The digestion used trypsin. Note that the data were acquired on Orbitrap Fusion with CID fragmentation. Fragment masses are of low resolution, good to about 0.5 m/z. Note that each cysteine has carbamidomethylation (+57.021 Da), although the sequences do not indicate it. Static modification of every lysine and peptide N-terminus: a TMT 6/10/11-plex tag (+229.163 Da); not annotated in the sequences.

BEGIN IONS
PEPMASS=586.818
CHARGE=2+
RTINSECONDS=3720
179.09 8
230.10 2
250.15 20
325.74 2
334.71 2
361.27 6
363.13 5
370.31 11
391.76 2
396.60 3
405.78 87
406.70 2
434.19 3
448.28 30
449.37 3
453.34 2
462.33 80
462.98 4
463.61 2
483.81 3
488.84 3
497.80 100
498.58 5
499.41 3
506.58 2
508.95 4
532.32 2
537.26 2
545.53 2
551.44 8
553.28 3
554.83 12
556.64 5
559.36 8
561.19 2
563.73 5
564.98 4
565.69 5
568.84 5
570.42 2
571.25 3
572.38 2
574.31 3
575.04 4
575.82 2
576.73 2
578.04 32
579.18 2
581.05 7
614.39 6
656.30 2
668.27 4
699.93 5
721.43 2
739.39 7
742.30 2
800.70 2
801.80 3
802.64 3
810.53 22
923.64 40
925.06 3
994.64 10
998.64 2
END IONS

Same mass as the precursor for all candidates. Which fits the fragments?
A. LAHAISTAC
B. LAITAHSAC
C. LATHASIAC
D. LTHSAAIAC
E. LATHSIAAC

The answer is D. Count the b and y ions that match: 7 for A, 8 for B, 9 for C, 15 for D and 9 for E.

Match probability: 99%
Ions assigned: b8^2+ (497.80), b6^2+ (405.78), b7^2+ (462.33), b7 (923.64), prec-H2O^2+ (578.04), b6 (810.53), y2 (250.15), b5^2+ (370.31), b8 (994.64), y1 (179.09), b5 (739.39), y3 (363.13), y4 (434.19), y6-H2O (574.31), b5-H2O (721.43)